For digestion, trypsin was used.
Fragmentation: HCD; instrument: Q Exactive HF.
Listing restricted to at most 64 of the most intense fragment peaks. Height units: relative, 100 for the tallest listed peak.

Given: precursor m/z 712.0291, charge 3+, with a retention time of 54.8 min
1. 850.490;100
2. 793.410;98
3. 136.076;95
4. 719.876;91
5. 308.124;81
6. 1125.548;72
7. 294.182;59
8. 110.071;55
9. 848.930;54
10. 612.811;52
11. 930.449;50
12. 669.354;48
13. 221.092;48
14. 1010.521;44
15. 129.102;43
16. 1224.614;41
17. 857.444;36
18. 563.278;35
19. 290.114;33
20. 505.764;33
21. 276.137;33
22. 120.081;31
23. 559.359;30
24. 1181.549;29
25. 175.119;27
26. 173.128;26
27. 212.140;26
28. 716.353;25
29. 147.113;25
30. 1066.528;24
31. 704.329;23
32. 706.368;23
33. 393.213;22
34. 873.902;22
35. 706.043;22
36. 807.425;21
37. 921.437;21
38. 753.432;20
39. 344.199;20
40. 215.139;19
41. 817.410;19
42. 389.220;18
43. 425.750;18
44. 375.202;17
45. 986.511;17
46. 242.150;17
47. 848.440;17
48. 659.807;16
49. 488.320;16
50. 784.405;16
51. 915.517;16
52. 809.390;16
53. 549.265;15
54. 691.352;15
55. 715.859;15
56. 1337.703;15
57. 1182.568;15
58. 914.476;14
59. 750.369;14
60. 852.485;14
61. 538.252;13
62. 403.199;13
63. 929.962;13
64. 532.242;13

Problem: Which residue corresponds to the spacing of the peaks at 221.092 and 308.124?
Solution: With a residue mass of 87.032, serine (S) matches the gap of 87.032.

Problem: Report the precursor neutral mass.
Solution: Using (m/z − 1.00728) × 3, the mass is 2133.065 Da.

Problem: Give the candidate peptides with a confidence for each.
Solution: YGSLQFTLVDC[Carbamidomethyl]PGHASLIR (firm, 99%)

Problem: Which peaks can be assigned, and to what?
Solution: 850.490 [y8]; 793.410 [y14²⁺]; 136.076 [imm(Y)]; 719.876 [y13²⁺]; 308.124 [b3]; 1125.548 [y10]; 110.071 [imm(H)]; 848.930 [y15-NH3²⁺]; 612.811 [y11²⁺]; 669.354 [y12²⁺]; 221.092 [b2]; 1010.521 [y9]; 1224.614 [y11]; 857.444 [y15²⁺]; 563.278 [y10²⁺]; 290.114 [b3-H2O]; 505.764 [y9²⁺]; 120.081 [imm(F)]; 559.359 [y5]; 175.119 [y1]; 753.432 [y7]; 215.139 [internal TL]; 425.750 [y8²⁺]; 242.150 [internal LQ]; 848.440 [y15-H2O²⁺]; 488.320 [y4]; 784.405 [y14-H2O²⁺]; 549.265 [b5]; 1337.703 [y12]; 403.199 [b4-H2O]; 532.242 [b5-NH3]
Probable co-eluting peptide: M[Oxidation]KLEADLHNMQGLVEDFK/3 at m/z 712.01, with 147.113 [y1]; 276.137 [b2]; 294.182 [y2]; 389.220 [b3]; 538.252 [y4]; 704.329 [b6]; 807.425 [y7]; 817.410 [b7]; 1066.528 [y9]